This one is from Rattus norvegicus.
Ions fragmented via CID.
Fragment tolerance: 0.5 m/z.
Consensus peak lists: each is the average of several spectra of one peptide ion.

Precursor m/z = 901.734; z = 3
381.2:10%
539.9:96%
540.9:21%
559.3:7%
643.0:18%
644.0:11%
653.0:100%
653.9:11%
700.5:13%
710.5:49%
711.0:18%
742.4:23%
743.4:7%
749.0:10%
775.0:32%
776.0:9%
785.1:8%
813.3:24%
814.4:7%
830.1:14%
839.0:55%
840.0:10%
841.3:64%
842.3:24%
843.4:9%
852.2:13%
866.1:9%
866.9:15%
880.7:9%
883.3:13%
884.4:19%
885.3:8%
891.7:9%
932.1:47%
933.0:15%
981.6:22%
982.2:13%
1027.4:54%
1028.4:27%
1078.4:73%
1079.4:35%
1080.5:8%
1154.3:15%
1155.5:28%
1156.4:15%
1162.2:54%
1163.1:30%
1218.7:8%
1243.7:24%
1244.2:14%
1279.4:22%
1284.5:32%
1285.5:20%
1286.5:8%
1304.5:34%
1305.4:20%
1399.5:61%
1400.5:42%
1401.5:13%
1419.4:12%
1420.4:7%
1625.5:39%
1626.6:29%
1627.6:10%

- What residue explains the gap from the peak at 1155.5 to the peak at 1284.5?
  Between the peaks lies a gap of 129.0, matching glutamate (E), for which the residue mass is 129.0.

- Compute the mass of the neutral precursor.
  That works out to 2702.180 Da: (m/z − 1.00728) × 3.

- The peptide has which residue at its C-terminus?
  Lysine, written K.

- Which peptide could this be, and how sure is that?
  Q[-17.0265]REPTM[+15.9949]VWQEDPEPEDENLYAK
Estimated probability: 99%
Next best: nothing close

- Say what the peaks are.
  381.2 = y3; 539.9 = y9^2; 643.0 = b10^2; 653.0 = y11^2; 700.5 = b11^2; 710.5 = y12^2; 749.0 = b12^2; 775.0 = y13^2; 813.3 = b13^2 or a7; 839.0 = y14^2; 841.3 = b7; 842.3 = b7 isotope; 852.2 = y7; 932.1 = y15^2; 981.6 = y16^2; 1027.4 = b8; 1028.4 = b8 isotope; 1078.4 = y9; 1079.4 = y9 isotope; 1154.3 = y19^2; 1155.5 = b9; 1156.4 = b9 isotope; 1162.2 = b19^2; 1218.7 = y20^2; 1243.7 = b20^2; 1279.4 = b21^2; 1284.5 = b10; 1285.5 = b10 isotope; 1304.5 = y11; 1305.4 = y11 isotope; 1399.5 = b11; 1400.5 = b11 isotope; 1625.5 = b13; 1626.6 = b13 isotope

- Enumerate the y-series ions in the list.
  y3, y7, y9, y11, y12, y13, y14, y15, y16, y19 and y20.